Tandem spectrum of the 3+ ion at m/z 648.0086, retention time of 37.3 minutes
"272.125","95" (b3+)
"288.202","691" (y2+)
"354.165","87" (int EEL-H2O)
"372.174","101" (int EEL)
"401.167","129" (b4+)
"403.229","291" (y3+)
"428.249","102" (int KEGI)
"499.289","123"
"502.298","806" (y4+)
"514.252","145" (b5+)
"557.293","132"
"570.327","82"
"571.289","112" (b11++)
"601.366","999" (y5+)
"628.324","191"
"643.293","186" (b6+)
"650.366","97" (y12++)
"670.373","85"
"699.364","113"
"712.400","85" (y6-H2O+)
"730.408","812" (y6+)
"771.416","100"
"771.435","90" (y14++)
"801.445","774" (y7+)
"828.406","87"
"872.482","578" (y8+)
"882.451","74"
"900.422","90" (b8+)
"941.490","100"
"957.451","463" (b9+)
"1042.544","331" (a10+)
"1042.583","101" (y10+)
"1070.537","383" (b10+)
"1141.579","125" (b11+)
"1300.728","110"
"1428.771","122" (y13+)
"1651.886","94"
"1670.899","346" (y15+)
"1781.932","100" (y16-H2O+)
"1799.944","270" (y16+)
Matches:
* AAEELEKEGIAAEVVDLR | very strong, 99%
Error: -0.8 ppm; Share of listed intensity explained: 87%; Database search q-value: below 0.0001; From protein: Pyruvate dehydrogenase E1 component subunit beta (CCNA_01800, A0A0H3C950); Taxon: Caulobacter vibrioides; Order taken from the database: K7-E8, L17-R18

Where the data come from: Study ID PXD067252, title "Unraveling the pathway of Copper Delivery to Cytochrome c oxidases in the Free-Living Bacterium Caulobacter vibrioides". Source species: Caulobacter vibrioides NA1000. Sample details: strain: NA1000; material: whole cells. Digest: trypsin. Analysis was carried out on timsTOF Pro.